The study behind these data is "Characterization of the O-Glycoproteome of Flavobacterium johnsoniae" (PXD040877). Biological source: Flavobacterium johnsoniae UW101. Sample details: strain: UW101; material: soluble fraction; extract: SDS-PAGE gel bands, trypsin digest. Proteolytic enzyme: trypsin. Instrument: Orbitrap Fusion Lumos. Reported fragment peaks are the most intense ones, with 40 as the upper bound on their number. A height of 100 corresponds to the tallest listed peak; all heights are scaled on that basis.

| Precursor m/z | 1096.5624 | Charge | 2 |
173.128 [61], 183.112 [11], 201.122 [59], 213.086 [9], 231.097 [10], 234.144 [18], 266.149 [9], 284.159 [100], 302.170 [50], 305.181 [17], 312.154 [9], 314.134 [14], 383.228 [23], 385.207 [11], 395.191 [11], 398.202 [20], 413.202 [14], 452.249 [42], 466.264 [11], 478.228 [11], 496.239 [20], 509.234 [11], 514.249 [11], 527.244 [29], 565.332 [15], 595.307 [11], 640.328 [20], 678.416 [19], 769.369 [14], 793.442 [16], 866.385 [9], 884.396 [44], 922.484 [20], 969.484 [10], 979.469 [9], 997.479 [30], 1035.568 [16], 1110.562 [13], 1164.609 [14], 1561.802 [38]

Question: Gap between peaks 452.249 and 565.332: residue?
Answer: The separation is 113.083, consistent with leucine or isoleucine (L/I) at residue mass 113.084.

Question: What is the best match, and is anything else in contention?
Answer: TVTVTEPTAQEIEDLIFASK
Conf.: 99%

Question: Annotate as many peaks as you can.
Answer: 173.128: a2; 183.112: b2-18; 201.122: b2; 213.086: TE-18 internal; 231.097: TE internal; 234.144: y2; 284.159: b3-18; 302.170: b3; 305.181: y3; 383.228: b4-18; 398.202: PTAQ internal; 452.249: y4; 527.244: PTAQE internal; 565.332: y5; 640.328: PTAQEI internal; 678.416: y6; 793.442: y7; 922.484: y8; 1035.568: y9; 1164.609: y10; 1561.802: y14